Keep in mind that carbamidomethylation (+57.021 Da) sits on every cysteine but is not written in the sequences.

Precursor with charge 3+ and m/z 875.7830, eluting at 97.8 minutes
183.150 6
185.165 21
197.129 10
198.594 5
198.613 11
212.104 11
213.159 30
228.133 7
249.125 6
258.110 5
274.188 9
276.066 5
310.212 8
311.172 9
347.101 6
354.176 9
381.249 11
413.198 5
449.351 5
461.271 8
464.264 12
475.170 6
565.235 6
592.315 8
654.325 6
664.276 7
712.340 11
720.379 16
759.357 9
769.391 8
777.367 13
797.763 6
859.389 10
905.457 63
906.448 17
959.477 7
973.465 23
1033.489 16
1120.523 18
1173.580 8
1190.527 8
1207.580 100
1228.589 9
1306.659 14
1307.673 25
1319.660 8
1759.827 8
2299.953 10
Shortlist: {"LVFTPQQMLNFVSSQGQQQW[+3.9949]VR": 0.40}
Ions assigned:
a2	185.165
b2	213.159
int LN	228.133
int FT	249.125
y2	274.188
int PQQ	354.176
b4	461.271
y3	464.264
y4	592.315
int PQQMLN	712.340
y5	720.379
y7	905.457
y15²⁺	906.448
y10	1207.580
y11	1306.659
b11	1319.660

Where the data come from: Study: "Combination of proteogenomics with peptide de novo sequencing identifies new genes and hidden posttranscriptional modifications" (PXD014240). Species: Sordaria macrospora. Experimental condition: strain: R19027 (wild type); genotype: wild type; genome: PRJNA391581; material: mycelium; time: 7 days; medium: BMM liquid medium; method: trypsin digestion, pH 8. Cleavage enzyme: trypsin.